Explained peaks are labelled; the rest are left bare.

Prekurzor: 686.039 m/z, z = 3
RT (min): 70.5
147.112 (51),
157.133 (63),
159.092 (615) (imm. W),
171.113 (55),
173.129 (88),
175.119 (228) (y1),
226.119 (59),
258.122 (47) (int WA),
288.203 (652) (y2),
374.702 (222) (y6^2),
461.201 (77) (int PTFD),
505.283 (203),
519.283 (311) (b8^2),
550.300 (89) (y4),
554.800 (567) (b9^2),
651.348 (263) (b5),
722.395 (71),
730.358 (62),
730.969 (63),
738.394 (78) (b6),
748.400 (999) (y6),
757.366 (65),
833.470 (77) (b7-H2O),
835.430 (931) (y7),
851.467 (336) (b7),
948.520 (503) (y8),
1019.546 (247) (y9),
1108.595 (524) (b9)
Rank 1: K(gg)ASHLSLWAISPTFDLR 99%
Modifications: a diglycine remnant of ubiquitin on K1 | Chemical formula: C94H146N26O26 | Calculated mass: 2055.0902 Da | Share of listed intensity explained: 90% | Cleavages seen: 10 of 16 | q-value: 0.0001 | Source protein: E3 ubiquitin-protein ligase RNF135 (Rnf135, Q9CWS1) | Location: 234-250 | Protein's organism: Mus musculus | Observed mass: 2055.095 Da

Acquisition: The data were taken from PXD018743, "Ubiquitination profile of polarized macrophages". Sample origin: Mus musculus. The proteins were cleaved with trypsin. The peptide ions were fragmented by HCD; the mass spectrometer was Q Exactive.